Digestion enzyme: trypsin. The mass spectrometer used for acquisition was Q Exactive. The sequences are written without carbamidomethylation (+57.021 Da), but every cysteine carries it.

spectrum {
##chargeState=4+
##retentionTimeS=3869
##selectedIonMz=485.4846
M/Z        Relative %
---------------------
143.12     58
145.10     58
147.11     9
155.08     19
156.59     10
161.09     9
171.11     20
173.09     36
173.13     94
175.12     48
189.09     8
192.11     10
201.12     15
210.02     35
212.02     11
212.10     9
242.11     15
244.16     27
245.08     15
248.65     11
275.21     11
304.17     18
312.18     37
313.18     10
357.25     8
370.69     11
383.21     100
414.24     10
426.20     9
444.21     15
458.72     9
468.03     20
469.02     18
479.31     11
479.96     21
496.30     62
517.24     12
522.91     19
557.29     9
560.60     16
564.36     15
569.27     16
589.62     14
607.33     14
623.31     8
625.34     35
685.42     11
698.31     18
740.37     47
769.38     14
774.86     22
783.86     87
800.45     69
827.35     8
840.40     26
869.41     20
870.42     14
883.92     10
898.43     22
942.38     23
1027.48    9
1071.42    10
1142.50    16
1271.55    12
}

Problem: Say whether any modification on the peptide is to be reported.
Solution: No modifications to list.

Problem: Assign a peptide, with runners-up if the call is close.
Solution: ATSLGRPEEEEDELAHR
Confidence: confident

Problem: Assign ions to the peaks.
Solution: 175.12: y1 | 312.18: y2 | 156.59: y2++ | 383.21: y3 | 192.11: y3++ | 496.30: y4 | 248.65: y4++ | 625.34: y5 | 313.18: y5++ | 740.37: y6 | 370.69: y6++ | 869.41: y7 | 783.86: y13++ | 522.91: y13+++ | 840.40: y14++ | 560.60: y14+++ | 883.92: y15++ | 589.62: y15+++ | 173.09: b2 | 607.33: y5-H2O | 304.17: y5-H2O++ | 426.20: y7-H2O++ | 774.86: y13-H2O++ | 155.08: b2-H2O | 242.11: b3-H2O | 145.10: a2 | 143.12: int. LG-CO | 161.09: int. TS-CO | 171.11: int. LG | 173.13: int. SL-CO | 189.09: int. TS | 201.12: int. SL | 245.08: int. ED | 414.24: int. SLGR

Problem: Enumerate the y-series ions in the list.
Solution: y1, y2, y3, y4, y5, y6, y7, y13, y14 and y15.

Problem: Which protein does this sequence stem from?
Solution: Oxygen-dependent coproporphyrinogen-III oxidase, mitochondrial (CPOX, P36551, Homo sapiens), residues 110 to 126.

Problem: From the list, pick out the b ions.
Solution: b2.